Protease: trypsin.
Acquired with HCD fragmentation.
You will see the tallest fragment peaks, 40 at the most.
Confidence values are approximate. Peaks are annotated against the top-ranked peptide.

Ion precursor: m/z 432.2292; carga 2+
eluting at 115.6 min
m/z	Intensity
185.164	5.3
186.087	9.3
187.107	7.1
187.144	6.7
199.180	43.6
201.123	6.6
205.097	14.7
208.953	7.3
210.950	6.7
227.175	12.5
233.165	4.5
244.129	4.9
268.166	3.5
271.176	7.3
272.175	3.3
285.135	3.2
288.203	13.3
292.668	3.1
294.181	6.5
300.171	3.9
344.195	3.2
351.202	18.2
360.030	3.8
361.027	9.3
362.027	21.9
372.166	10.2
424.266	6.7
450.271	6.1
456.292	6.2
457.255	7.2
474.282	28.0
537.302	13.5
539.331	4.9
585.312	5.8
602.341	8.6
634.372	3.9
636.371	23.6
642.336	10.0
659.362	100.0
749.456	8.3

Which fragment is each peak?
288.203  y2 +LR
474.282  y3 +W
602.341  y4 +Q
659.362  y5 +G
205.097  b2 +GF
271.176  y2-NH3
457.255  y3-NH3
585.312  y4-NH3
642.336  y5-NH3
372.166  b4-H2O
186.087  GQ internal
272.175  WL-CO internal
300.171  WL internal

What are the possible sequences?
GFGQWLR, firm, 99%
Likely also present: LLVSVGFK, charge 2, m/z 431.77; its peaks: b2 227.175, y2 294.181, y3 351.202, y4 450.271, y5 537.302, y6 636.371, y7 749.456